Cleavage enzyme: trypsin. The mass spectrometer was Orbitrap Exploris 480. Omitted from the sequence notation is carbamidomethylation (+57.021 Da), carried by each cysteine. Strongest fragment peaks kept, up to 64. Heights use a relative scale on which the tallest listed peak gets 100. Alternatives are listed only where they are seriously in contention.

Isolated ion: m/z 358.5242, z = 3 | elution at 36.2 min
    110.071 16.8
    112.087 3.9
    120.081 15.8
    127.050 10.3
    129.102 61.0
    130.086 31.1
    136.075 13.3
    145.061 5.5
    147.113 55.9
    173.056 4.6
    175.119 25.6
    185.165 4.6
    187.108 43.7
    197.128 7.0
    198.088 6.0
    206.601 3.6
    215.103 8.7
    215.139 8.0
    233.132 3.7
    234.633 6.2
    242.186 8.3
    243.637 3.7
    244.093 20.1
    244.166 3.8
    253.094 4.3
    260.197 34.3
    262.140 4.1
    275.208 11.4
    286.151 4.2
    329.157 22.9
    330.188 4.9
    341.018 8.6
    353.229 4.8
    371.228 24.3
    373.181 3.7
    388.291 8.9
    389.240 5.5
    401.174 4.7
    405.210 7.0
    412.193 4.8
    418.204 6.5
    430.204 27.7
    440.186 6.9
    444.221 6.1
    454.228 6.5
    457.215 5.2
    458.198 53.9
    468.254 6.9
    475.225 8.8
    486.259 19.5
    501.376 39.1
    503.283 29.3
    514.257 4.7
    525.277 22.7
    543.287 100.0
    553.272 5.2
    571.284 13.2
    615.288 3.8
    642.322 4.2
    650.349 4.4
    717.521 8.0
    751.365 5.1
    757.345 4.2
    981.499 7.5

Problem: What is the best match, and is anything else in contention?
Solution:
1. GDREINEIK - 0.99

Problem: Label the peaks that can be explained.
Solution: a5 (543.287); y1-H2O (129.102); y1 (147.113); b4 (458.198); y2 (260.197); y1-NH3 (130.086); y4 (503.283); a4 (430.204); y3-H2O (371.228); b3 (329.157); y4-NH3 (486.259); b5 (571.284); y2-H2O (242.186); b4-H2O (440.186); y3 (389.240); a2 (145.061); b5-H2O (553.272); b2 (173.056); imm R-NH3 (112.087)

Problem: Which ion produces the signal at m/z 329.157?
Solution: At m/z 329.157 the ion is b3, which denotes the first 3 residues (GDR), charge 1+.

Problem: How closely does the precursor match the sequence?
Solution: Compared with the calculated m/z (358.5244), the error amounts to -0.5 ppm.